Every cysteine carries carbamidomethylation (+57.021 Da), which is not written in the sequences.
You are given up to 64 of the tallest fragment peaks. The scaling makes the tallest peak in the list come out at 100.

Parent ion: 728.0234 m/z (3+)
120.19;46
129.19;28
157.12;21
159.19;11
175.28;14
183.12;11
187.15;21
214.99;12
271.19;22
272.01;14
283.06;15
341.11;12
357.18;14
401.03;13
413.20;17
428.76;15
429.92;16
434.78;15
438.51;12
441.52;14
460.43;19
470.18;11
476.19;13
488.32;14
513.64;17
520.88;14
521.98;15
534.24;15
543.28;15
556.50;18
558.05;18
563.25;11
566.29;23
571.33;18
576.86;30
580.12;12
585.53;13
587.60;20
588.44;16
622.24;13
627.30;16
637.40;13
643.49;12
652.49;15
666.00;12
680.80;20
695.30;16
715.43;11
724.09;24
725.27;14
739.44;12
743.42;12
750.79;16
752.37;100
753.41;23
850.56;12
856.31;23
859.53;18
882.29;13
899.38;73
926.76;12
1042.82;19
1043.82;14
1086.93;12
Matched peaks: 566.29 (y4), 695.30 (y5), 752.37 (y6), 899.38 (y7), 543.28 (b6), 157.12 (y1-H2O), 187.15 (a2), 120.19 (F immonium), 753.41 (y6 M+1)
Call: ITGDGVDVVLNSLFGEMMER, probability 99%
Modified residues: none
Mass error: +1.7 ppm
Neutral mass: 2181.048 Da
Order not shown by the fragments: I1-V6, D7-L13, M17-R20

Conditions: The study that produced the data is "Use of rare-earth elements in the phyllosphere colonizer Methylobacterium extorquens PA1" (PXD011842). The sample analysed here came from Methylorubrum extorquens PA1. Conditions of this sample: strain: PA1; material: bacterial cells. The peptides come from proteins digested with trypsin. Tandem mass spectra were obtained on Orbitrap Fusion by means of HCD fragmentation. Low-resolution MS/MS; allow 0.5 m/z on fragment masses.